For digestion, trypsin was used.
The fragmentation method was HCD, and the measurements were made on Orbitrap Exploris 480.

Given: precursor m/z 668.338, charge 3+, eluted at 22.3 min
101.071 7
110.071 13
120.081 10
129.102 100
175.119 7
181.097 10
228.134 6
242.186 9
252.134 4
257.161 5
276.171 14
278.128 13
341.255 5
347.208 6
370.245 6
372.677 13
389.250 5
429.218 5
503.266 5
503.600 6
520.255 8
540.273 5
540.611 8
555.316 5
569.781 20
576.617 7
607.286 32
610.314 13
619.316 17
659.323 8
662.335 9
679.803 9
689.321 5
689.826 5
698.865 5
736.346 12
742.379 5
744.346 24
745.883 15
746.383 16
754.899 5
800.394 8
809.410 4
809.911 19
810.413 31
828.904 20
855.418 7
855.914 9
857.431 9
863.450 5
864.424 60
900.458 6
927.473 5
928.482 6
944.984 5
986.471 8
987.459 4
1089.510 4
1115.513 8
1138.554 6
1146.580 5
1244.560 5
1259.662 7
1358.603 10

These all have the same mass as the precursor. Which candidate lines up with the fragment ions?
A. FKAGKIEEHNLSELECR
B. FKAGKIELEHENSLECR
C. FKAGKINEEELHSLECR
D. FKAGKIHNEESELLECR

Chosen: C (FKAGKINEEELHSLECR).

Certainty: 0.99
Assigned peaks:
| m/z | ion |
|---|---|
| 110.071 | imm H |
| 120.081 | imm F |
| 175.119 | y1 |
| 228.134 | internal IN |
| 242.186 | internal KI |
| 257.161 | internal KAG |
| 276.171 | b2 |
| 278.128 | y2 |
| 347.208 | b3 |
| 370.245 | internal AGKI |
| 372.677 | y6^2+ |
| 429.218 | y7^2+ |
| 520.255 | y4 |
| 576.617 | y15^3+ |
| 607.286 | y5 |
| 619.316 | y16^3+ |
| 662.335 | parent-18^3+ |
| 679.803 | y11^2+ |
| 698.865 | b12^2+ |
| 736.346 | y12^2+ |
| 742.379 | b13^2+ |
| 744.346 | y6 |
| 800.394 | y13^2+ |
| 828.904 | y14^2+ |
| 855.418 | y15-18^2+ |
| 855.914 | y15-17^2+ |
| 857.431 | y7 |
| 863.450 | b15^2+ |
| 864.424 | y15^2+ |
| 986.471 | y8 |
| 1115.513 | y9 |
| 1146.580 | b10 |
| 1244.560 | y10 |
| 1259.662 | b11 |
| 1358.603 | y11 |